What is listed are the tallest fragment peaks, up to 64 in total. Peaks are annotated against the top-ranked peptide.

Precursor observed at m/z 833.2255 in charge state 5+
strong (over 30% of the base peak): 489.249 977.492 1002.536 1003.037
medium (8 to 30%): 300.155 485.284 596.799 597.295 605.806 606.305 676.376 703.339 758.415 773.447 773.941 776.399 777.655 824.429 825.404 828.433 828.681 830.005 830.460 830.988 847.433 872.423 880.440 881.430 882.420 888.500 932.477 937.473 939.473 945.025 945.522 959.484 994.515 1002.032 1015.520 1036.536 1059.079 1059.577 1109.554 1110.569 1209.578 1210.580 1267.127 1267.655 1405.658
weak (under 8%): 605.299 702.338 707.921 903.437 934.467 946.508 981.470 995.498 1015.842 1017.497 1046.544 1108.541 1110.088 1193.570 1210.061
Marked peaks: [(880.44, "y7"), (977.49, "y8"), (489.25, "y8++"), (300.16, "b3"), (1267.66, "b11"), (959.48, "y8-H2O"), (981.47, "b16-NH3++")]
Ranked matches:
1) GEILQIVNREDPNWWQASHVKEGGSAGLIPSQFLEEK 0.60
Observed mass: 4161.091 Da

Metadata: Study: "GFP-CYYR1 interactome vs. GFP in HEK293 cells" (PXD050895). The sample was taken from Homo sapiens. The sample: strain: HEK293; material: cell lysate; extract: GFP-Trap affinity pull-down. Enzyme used for proteolysis: trypsin. Acquisition details: instrument Q Exactive HF-X, fragmentation HCD.